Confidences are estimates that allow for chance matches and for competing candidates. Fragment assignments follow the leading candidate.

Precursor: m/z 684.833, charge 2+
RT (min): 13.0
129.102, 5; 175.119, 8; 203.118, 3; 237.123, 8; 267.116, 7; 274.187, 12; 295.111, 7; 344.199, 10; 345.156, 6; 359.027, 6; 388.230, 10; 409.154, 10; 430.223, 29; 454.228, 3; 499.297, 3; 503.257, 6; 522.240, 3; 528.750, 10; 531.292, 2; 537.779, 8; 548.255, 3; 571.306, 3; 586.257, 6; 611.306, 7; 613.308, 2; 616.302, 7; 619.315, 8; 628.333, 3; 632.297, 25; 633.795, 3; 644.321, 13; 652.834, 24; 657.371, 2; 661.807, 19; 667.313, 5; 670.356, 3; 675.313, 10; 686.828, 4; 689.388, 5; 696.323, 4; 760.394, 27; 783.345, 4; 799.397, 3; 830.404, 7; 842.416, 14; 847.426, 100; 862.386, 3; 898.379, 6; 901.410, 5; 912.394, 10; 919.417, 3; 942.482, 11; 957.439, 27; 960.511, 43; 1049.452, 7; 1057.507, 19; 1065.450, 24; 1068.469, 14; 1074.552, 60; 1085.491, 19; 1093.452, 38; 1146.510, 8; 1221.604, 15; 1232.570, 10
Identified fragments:
y1: 175.119
a2: 267.116
y2: 274.187
b2: 295.111
b3-CH4SO: 345.156
y3: 388.230
b3: 409.154
y4: 503.257
b4: 522.240
y9(2+): 537.779
y5: 632.297
precursor-CH4SO(2+): 652.834
y6: 760.394
y7-NH3: 830.404
y7: 847.426
y8: 960.511
y9: 1074.552
Proposed peptides:
1) M(ox)FNLSKEDNVR [almost certain]
Chemical formula: C57H93N17O20S
Calculated monoisotopic mass: 1367.6503 Da
Backbone bonds with an ion: 9 of 10
Order not fixed by the main ion series: M1-F2

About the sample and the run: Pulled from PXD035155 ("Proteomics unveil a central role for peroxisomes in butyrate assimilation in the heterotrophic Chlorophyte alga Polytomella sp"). Species: Polytomella sp. SAG 198.80. The sample: strain: SAG 198.80; material: cells; medium: HAP medium with acetate (1 gC/L); time: exponential growth phase. Cleavage enzyme: trypsin. Acquisition instrument: Q Exactive HF.